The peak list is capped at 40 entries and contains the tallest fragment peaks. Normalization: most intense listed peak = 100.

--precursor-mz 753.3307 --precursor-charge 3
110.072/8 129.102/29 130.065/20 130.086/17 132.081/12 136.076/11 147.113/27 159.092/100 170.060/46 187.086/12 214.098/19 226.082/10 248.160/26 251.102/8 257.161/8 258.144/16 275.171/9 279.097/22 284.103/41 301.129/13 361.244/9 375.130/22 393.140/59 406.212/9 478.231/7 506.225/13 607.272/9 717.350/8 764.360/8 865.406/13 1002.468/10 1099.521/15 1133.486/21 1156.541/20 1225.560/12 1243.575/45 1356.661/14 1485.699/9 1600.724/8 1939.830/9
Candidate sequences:
* WNQNDDEISGPHTTEQMQK - secure
Modified residues: none
Mass error: -0.1 ppm
Explained intensity: 57%
Bond coverage: 13 of 18
Species: Spodoptera frugiperda
Observed mass: 2256.970 Da
Residues whose order the peaks leave open: W1-N2, Q3-D5, T14-Q16
Identified fragments:
| m/z | ion |
|---|---|
| 159.092 | W immonium |
| 1243.575 | y11+ |
| 284.103 | b2-NH3+ |
| 129.102 | y1-H2O+ |
| 147.113 | y1+ |
| 1156.541 | y10+ |
| 130.086 | y1-NH3+ |
| 258.144 | y2-NH3+ |
| 1099.521 | y9+ |
| 1356.661 | y12+ |
| 301.129 | b2+ |
| 865.406 | y7+ |
| 1225.560 | y11-H2O+ |
| 1002.468 | y8+ |
| 1939.830 | y17-H2O+ |
| 1485.699 | y13+ |
| 406.212 | y3+ |
| 275.171 | y2+ |
| 257.161 | y2-H2O+ |
| 1600.724 | y14+ |
| 110.072 | H immonium |
| 764.360 | y6+ |

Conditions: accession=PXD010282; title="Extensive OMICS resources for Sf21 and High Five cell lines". Organisms in this study: Spodoptera frugiperda and Trichoplusia ni. Conditions of this sample: strain: Sf21; material: cells; extract: tryptic peptides, high pH reversed-phase prefractionated; method: MaxQuant Andromeda peak list, HCD FTMS. Protease used: trypsin. Multiply charged fragments may be listed at their singly charged m/z, since the data were charge-deconvoluted.